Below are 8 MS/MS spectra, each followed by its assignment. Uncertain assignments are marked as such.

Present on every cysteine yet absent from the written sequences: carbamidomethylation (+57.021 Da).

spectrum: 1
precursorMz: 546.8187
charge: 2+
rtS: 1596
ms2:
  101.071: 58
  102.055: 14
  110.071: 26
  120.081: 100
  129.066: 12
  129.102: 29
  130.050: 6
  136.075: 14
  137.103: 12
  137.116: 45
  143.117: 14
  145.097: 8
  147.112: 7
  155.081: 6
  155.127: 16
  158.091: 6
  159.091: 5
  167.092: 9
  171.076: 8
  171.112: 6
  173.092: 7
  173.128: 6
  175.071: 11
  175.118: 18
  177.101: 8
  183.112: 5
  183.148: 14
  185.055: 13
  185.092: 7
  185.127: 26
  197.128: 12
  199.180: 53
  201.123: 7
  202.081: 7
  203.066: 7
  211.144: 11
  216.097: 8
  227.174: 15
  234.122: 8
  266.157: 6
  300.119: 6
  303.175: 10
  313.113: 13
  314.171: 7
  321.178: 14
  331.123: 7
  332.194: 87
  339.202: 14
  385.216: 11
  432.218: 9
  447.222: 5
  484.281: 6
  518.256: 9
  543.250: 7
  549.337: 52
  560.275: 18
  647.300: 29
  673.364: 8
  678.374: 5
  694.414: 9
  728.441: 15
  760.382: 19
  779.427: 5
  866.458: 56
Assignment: IISTEPLPGR(+10.01)
Conf.: 0.99
Next best: none close
Theoretical neutral mass: 1091.6214 Da; Bonds covered: 6 of 9; Taxon: Homo sapiens
Assigned peaks:
imm(E)	102.055
y1	185.127
a2	199.180
b2	227.174
y3	339.202
y5	549.337
y6	678.374
y7	779.427
y8	866.458

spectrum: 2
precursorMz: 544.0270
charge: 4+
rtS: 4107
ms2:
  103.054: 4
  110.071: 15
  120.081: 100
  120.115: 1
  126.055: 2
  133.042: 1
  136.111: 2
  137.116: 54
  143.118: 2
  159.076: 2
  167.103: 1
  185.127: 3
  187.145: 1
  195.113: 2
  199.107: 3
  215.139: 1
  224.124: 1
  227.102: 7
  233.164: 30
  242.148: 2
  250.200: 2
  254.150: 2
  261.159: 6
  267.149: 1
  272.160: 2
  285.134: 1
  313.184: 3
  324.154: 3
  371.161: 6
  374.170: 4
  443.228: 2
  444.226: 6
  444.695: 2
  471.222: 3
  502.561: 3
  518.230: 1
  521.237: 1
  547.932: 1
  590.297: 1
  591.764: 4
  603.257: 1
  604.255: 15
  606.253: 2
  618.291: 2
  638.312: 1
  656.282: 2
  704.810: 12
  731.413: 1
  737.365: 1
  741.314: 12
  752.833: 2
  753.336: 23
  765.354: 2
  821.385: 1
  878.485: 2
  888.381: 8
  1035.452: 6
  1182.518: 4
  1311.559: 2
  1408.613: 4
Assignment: FLTGIK(+8.01)PPEFFFHCMAGR(+10.01)
Conf.: 0.99
Next best: none close
Theoretical neutral mass: 2172.0768 Da; Bonds covered: 14 of 17; Taxon: Homo sapiens
Assigned peaks:
imm(H)	110.071
imm(F)	120.081
imm(C(cam))	133.042
int. TG	159.076
y1	185.127
int. LT-CO	187.145
int. PP	195.113
int. PE-CO	199.107
int. LT	215.139
int. PE	227.102
a2	233.164
y2	242.148
int. IK(+8.01)	250.200
int. LTG-H2O	254.150
b2	261.159
int. LTG	272.160
int. FH	285.134
y3	313.184
int. PPE	324.154
y6 2+	371.161
int. PEF	374.170
y4	444.226
y7 2+	444.695
int. PPEF	471.222
y12 3+	502.561
y8 2+	518.230
int. PEFF	521.237
y13 3+	547.932
y9 2+	591.764
y5	604.255
int. PPEFF	618.291
y16 3+	638.312
y10 2+	656.282
y11 2+	704.810
y6	741.314
y12 2+	753.336
int. PPEFFF	765.354
y13 2+	821.385
y7	888.381
y8	1035.452
y9	1182.518
y10	1311.559
y11	1408.613

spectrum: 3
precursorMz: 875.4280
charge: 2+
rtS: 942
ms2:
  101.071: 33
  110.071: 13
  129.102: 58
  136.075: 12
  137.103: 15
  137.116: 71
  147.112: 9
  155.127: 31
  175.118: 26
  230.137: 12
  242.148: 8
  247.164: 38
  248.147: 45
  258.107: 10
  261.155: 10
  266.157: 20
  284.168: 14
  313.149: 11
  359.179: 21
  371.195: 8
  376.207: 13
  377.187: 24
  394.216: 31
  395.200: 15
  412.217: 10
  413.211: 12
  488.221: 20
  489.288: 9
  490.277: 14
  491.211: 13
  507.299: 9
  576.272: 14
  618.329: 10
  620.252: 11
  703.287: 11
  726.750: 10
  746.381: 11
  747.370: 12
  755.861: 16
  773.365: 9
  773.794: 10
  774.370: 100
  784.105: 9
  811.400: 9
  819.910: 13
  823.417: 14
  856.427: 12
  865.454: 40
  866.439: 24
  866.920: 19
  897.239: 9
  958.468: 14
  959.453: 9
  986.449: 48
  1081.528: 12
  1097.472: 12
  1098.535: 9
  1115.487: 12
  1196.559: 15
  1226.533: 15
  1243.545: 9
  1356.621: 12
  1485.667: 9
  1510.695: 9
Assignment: QK(+8.01)EIQEPDPTYEEK(+8.01)
Conf.: 0.99
Next best: none close
Theoretical neutral mass: 1748.8440 Da; Bonds covered: 11 of 13; Taxon: Homo sapiens
Assigned peaks:
a1	101.071
imm(Y)	136.075
y1-H2O	137.116
y1	155.127
int. IQ	242.148
b2-H2O	247.164
b2-NH3	248.147
int. QE	258.107
y2-H2O	266.157
y2	284.168
b3-H2O	376.207
b3-NH3	377.187
b3	394.216
y3-H2O	395.200
y3	413.211
b4-H2O	489.288
b4-NH3	490.277
int. PTYE	491.211
b4	507.299
y4	576.272
b5-NH3	618.329
int. PTYEE	620.252
int. PDPTYE	703.287
b6-H2O	746.381
b6-NH3	747.370
y6	774.370
y13 2+	811.400
prec-NH3 2+	866.920
b8-H2O	958.468
b8-NH3	959.453
y8	986.449
y9-H2O	1097.472
y9	1115.487
y10-NH3	1226.533
y10	1243.545
y11	1356.621
y12	1485.667

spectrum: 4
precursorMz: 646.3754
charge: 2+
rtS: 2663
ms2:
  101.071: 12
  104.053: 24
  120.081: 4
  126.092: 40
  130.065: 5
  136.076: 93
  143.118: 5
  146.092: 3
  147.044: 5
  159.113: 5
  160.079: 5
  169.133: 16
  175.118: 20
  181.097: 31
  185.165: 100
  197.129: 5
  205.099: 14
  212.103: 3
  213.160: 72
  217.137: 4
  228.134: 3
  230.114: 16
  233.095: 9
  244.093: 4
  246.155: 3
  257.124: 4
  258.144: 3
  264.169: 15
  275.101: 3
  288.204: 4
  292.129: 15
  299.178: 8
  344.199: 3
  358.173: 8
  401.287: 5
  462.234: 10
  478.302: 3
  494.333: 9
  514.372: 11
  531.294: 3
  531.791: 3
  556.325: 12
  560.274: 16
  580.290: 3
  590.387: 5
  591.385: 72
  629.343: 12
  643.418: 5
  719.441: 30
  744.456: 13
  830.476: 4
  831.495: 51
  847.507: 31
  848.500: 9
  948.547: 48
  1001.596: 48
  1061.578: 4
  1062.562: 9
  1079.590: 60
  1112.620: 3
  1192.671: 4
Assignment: VLMTQQPR(+10.01)PVL
Conf.: 0.99
Next best: none close
Theoretical neutral mass: 1290.7357 Da; Bonds covered: 8 of 10; Taxon: Homo sapiens
Assigned peaks:
imm(Q)	101.071
imm(M)	104.053
int. PV-CO	169.133
a2	185.165
int. PV	197.129
int. MT-CO	205.099
int. TQ-H2O	212.103
b2	213.160
int. TQ	230.114
int. MT	233.095
int. QQ	257.124
int. PR(+10.01)	264.169
b3	344.199
int. TQQ	358.173
y4	494.333
b9 2+	531.294
y9-NH3 2+	531.791
y5	591.385
y6	719.441
y7-NH3	830.476
y7	847.507
y8	948.547
b9	1061.578
y9-NH3	1062.562
y9	1079.590
y10	1192.671

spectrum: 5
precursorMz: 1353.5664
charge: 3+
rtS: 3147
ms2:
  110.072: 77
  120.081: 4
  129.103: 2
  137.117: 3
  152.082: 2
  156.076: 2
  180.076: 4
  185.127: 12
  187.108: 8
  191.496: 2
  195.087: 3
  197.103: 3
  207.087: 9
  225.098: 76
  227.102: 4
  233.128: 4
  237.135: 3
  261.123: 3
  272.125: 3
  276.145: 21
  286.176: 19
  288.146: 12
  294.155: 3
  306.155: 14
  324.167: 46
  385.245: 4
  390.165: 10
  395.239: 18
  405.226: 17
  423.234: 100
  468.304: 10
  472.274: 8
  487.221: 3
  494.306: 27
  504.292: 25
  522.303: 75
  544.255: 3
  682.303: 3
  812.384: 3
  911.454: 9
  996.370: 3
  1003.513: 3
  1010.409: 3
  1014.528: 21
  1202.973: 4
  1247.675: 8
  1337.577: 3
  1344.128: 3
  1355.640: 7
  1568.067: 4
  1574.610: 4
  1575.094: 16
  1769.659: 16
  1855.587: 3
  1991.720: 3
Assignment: HSVVVPYEPPEVGSDCTTIHYNYMCNSSCMGGMNR(+10.01)
Conf.: 0.60
Next best: none close
Assigned peaks:
imm(H)	110.072
y1	185.127
int. SV	187.108
a2	197.103
b2-H2O	207.087
b2	225.098
int. EP	227.102
int. PY-CO	233.128
int. PY	261.123
int. SVV	286.176
b3-H2O	306.155
b3	324.167
int. SVVV	385.245
int. PYE	390.165
a4	395.239
b4-H2O	405.226
b4	423.234
int. PYEP	487.221
a5	494.306
b5-H2O	504.292
b5	522.303
y5	544.255
b8	911.454
y16 2+	996.370
y27 2+	1574.610
y16	1991.720

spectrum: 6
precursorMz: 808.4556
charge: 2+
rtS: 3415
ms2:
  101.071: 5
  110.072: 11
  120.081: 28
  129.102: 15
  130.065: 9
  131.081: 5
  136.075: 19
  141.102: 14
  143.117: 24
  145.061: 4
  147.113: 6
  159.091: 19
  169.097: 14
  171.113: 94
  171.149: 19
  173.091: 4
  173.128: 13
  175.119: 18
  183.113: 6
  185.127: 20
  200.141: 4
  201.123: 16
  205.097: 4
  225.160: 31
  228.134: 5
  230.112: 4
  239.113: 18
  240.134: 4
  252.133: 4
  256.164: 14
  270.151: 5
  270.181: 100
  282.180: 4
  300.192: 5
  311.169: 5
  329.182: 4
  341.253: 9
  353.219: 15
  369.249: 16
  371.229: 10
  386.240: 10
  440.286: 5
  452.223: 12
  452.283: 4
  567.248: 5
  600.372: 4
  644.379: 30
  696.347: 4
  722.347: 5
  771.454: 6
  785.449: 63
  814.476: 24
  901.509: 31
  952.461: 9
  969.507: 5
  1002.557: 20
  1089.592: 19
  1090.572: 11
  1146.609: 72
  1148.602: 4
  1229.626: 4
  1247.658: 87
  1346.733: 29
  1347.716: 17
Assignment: VAVVTGSTSGIGFAIAR(+10.01)
Conf.: 0.99
Next best: none close
Theoretical neutral mass: 1614.8969 Da; Bonds covered: 13 of 16; Taxon: Homo sapiens
Assigned peaks:
imm(F)	120.081
a2	143.117
int. GS	145.061
b2	171.113
int. VT-CO	173.128
int. VT-H2O	183.113
y1	185.127
int. VT	201.123
int. GF	205.097
int. GIG	228.134
y2	256.164
b3	270.181
int. VVT-H2O	282.180
int. VVT	300.192
a4	341.253
b4	369.249
int. AVVT	371.229
y4	440.286
b5-H2O	452.283
y6	644.379
y8	814.476
y9	901.509
y10	1002.557
y11	1089.592
y12	1146.609
b14	1247.658
y14	1346.733

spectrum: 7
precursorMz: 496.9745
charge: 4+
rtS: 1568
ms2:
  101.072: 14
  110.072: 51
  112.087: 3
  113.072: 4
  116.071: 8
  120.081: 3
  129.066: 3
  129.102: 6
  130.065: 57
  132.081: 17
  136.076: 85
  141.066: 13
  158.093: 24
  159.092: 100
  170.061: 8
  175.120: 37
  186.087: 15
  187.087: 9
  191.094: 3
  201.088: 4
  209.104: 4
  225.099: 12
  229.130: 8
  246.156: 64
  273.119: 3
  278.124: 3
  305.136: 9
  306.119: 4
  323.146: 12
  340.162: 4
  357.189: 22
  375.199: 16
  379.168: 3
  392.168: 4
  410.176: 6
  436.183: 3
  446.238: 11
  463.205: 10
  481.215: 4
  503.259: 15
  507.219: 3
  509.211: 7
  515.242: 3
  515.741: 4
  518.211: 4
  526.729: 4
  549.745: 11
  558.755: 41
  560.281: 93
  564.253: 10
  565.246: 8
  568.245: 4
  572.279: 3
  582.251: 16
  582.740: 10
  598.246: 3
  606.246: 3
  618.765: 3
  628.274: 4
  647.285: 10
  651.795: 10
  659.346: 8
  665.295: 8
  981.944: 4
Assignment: no confident match

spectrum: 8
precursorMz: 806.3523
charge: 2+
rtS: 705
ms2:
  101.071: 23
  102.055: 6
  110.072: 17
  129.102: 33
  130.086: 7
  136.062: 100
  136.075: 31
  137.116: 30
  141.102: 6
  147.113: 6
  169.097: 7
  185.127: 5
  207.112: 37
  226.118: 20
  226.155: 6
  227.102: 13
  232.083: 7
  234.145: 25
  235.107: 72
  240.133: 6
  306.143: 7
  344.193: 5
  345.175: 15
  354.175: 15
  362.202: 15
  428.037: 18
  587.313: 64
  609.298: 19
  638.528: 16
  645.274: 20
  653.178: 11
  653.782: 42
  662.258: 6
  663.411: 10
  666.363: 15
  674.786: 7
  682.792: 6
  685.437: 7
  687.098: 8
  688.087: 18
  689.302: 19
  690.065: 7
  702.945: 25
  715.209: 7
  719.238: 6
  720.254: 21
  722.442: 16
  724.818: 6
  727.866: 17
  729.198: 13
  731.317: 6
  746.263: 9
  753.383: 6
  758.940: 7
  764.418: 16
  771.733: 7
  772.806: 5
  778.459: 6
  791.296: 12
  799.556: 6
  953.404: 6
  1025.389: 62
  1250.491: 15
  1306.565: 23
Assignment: YAAPEQNNDPQQSK with a sodium ion in place of a proton (+21.982 Da); the site is not settled
Conf.: 0.90
Next best: none close
Taxon: Homo sapiens
Assigned peaks:
imm(Q)	101.071
y1-H2O	129.102
y1-NH3	130.086
imm(Y)	136.075
int. AP-CO	141.102
y1	147.113
int. AP	169.097
a2	207.112
int. PQ	226.118
y2	234.145
b2	235.107
int. AAP	240.133
b3	306.143
y3-H2O	344.193
y3-NH3	345.175
int. PQQ	354.175
y3	362.202
y5	587.313
y11-NH3 2+	645.274
y11 2+	653.782
y12 2+	689.302
int. PE(+21.98)QNND	720.254
y13 2+	724.818
b9	1025.389
b11	1250.491
y11	1306.565

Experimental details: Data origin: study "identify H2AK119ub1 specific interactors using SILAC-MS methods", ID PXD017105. The sample analysed here came from Homo sapiens. Recorded for this sample: strain: HEK293T; material: nuclear extract pull-down; extract: mononucleosome pull-down, in-gel digest; bait: H2AK119ub1 mononucleosome and unmodified H2A mononucleosome mixed. Protein cleavage by trypsin. Instrument and fragmentation method: Q Exactive, HCD.